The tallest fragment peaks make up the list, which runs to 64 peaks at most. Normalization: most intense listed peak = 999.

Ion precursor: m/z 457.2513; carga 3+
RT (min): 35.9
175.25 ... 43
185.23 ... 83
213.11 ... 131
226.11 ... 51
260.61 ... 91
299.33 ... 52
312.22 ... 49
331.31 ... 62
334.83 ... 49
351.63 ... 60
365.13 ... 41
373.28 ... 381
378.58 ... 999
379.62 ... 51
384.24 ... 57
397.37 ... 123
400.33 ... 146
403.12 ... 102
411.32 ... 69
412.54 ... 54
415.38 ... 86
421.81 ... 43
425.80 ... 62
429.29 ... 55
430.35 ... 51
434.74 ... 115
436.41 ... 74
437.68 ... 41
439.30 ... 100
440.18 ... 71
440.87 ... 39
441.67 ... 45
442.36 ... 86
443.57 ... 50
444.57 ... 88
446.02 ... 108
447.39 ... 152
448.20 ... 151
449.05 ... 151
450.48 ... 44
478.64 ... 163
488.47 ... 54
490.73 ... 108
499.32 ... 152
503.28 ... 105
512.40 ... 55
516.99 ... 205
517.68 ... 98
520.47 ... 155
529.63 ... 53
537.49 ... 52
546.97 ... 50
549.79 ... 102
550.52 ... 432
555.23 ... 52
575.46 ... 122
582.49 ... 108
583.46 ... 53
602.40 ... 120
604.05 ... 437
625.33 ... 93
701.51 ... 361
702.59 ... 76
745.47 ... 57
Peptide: YGGHPIPKFPTR [secure, 99%]
Modifications: none; Molecular formula: C65H96N18O15; Error: +1.3 ppm; Matched intensity: 27%; Protein match: Filamin-C (Flnc, Q8VHX6); Location: 1231-1242; Neutral mass: 1368.732 Da
Matched peaks: y11 2+ 604.05; y3 or y6 2+ 373.28; y8 2+ 478.64; y4 520.47; b9 2+ 499.32; y10 2+ 575.46; y4-NH3 503.28; y11 3+ 403.12; b6 625.33; y4 2+ 260.61; b8 2+ 425.80; y6 745.47; b5 512.40; y9 2+ 546.97; y1 175.25

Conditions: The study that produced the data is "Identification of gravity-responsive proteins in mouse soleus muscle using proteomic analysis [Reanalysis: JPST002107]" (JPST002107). Sample origin: Mus musculus. The sample was digested using trypsin. Spectra were recorded on LTQ Orbitrap Elite using CID fragmentation. Low-resolution MS/MS; allow 0.5 m/z on fragment masses.